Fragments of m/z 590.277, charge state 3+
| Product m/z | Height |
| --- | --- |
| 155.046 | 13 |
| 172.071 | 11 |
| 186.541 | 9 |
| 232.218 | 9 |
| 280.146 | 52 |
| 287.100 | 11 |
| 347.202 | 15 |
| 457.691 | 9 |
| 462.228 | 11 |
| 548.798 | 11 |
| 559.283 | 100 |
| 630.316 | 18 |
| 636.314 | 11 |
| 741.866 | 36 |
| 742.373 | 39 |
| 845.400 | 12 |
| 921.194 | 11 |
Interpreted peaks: 347.202 = y3 | 462.228 = y4 | 559.283 = y5 | 280.146 = y5^2+ | 630.316 = y6 | 845.400 = y9 | 741.866 = y15^2+ | 172.071 = b2 | 287.100 = b3 | 155.046 = b2-NH3 | 742.373 = y15^2+ iso1
Sequence: GNDPDRTPAGSAAPDATR
Match probability: 90%
PTMs: none | Formula: C70H113N25O29 | Monoisotopic mass: 1767.8136 Da | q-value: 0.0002 | Protein: ATPases involved in chromosome partitioning-like protein (Pden_0845, A1B0B3) | Organism: Paracoccus denitrificans | Measured neutral mass: 1767.809 Da | Residues whose order the peaks leave open: G1-N2, P4-A9, G10-A12, A16-R18

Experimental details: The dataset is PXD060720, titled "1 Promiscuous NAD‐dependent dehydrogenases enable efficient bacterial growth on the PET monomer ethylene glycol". The material is from Paracoccus denitrificans SD1. Sample conditions: material: cells. Digestion: trypsin. The instrument was Orbitrap Exploris 480, and the fragmentation method was HCD.